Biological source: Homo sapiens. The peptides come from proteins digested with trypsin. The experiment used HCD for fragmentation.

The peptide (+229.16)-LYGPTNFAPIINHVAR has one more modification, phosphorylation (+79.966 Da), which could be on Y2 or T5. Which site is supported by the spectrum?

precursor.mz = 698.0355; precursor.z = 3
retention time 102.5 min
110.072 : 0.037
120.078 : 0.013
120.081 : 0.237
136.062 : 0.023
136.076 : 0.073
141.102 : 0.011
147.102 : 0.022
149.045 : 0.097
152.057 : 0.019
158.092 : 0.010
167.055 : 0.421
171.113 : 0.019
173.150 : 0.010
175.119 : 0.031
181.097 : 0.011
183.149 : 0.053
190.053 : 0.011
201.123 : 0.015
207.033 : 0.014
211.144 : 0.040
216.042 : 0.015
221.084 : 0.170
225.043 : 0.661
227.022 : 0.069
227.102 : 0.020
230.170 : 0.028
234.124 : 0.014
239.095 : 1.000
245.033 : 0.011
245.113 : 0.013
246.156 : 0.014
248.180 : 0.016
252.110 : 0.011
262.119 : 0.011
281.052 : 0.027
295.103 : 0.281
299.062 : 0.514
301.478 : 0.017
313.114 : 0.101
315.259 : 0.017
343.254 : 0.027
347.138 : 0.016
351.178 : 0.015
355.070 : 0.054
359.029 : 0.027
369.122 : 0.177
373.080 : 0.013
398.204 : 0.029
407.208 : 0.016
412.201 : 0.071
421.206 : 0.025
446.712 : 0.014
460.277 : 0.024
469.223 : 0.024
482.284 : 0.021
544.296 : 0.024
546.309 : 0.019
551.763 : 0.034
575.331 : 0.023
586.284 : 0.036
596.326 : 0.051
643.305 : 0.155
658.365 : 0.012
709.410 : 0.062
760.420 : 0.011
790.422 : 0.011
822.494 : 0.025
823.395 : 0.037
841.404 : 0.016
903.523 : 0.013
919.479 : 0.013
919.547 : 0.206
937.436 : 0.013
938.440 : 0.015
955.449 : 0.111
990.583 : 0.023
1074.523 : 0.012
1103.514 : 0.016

Ion(s) b2 at 586.284 and b3 at 643.305: match for Y2, no match for T5. The site of modification is Y2; the peptide is (+229.16)-LY(+79.97)GPTNFAPIINHVAR.

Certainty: firm
Annotated peaks: immonium F (120.081), y8 (919.547), b3 (643.305), b6 (955.449), immonium Y (136.076), y6 (709.410), y5 (596.326), immonium H (110.072), b5-H2O (823.395), b2 (586.284), y1 (175.119), tag ion (230.170), b1 (343.254), y7 (822.494), y8++ (460.277), internal PIINH (575.331), y9 (990.583), y4 (482.284), a1 (315.259), b5 (841.404), immonium Y(ph) (216.042), b6-H2O 13C (938.440), internal NHV (351.178), y2 (246.156), b6-H2O (937.436), y1-NH3 (158.092)